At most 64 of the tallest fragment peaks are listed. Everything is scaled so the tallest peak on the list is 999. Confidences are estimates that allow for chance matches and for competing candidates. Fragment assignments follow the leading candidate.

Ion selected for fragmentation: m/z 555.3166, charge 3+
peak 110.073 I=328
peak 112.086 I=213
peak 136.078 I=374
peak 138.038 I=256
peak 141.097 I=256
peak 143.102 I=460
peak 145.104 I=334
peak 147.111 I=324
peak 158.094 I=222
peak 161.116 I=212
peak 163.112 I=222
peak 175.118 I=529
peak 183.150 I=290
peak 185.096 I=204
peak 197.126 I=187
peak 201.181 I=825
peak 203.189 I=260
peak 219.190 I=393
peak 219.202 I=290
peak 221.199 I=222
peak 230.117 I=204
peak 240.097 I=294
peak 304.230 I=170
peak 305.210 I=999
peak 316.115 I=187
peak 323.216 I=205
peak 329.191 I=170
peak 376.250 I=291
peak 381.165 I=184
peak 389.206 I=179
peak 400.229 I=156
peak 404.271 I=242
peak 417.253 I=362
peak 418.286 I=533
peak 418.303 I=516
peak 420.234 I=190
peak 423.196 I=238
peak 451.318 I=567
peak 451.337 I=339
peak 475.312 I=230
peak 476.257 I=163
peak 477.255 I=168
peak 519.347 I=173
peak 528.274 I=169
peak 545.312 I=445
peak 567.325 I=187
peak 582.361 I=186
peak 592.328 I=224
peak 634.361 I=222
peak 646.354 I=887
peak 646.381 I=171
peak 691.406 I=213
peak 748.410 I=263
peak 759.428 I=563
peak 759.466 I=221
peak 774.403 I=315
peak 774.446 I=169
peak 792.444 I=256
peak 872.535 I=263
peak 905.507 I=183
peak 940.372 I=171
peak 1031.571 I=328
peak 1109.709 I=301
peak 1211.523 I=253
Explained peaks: [(175.12, "y1"), (417.25, "y3"), (545.31, "y4"), (646.35, "y5"), (759.43, "y6"), (872.54, "y7"), (418.30, "b1"), (519.35, "b2"), (634.36, "b3"), (691.41, "b4"), (792.44, "b5"), (905.51, "b6"), (158.09, "y1-NH3"), (400.23, "y3-NH3"), (528.27, "y4-NH3"), (774.45, "b5-H2O"), (112.09, "imm. R-NH3")]
Peptide call: (itraq8)-ITDGTLLTQIER (prob. 99%)
Chemical formula: C65[13C]7H126N19[15N]O24
Mass error: -10.8 ppm
Explained intensity: 29%
Bond coverage: 10 of 11
Stretches of unproven order: I10-E11

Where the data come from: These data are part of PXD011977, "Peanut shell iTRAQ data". organism=Arachis hypogaea. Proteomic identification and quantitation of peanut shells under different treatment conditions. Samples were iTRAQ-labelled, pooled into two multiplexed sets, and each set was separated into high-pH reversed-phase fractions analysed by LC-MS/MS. Experimental condition: run type: fraction series; material: shell; extract: high-pH reversed-phase peptide fraction; itraq channels: mixed treatment conditions. Proteolysis: trypsin. MS/MS acquired on TripleTOF 5600.